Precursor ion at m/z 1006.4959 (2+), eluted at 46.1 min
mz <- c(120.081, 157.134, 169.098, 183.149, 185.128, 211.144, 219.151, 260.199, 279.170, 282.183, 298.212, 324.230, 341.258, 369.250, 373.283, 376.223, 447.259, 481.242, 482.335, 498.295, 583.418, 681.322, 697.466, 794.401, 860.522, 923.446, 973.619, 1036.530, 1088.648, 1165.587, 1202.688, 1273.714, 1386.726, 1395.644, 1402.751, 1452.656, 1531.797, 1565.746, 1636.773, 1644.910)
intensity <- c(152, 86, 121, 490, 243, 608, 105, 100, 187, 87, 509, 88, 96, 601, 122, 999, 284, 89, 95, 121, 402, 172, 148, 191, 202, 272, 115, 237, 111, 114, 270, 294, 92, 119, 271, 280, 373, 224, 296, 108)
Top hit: TEHLAELEIEDDGIAPLF - 99%
Mods: none | Molecular formula: C90H138N20O32 | Calculated monoisotopic mass: 2010.9786 Da | Precursor mass error: -0.7 ppm | Matched intensity: 39% | Bond coverage: 11 of 17 | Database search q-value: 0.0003 | Source protein: RagB/SusD domain-containing protein (Celly_2490, F0RI26) | Location: 520-537 | Precursor neutral mass: 2010.977 Da | Specificity: one end was not made by the enzyme
Assigned peaks:
- 376.223: y3
- 1636.773: b15
- 447.259: y4
- 1452.656: b13
- 923.446: b8
- 1036.530: b9
- 1565.746: b14
- 794.401: b7
- 279.170: y2
- 681.322: b6
- 120.081: Imm-F
- 1395.644: b12
- 1165.587: b10
- 481.242: b4
- 282.183: int IAP

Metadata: Species in the dataset: Cellulophaga lytica and Pseudosulfitobacter pseudonitzschiae. Recorded for this sample: material: cells from agar colonies; medium: RMAR agar (1.2% agar). The proteins had been digested by trypsin. Spectra were acquired by HCD fragmentation; the instrument was Orbitrap Exploris 480.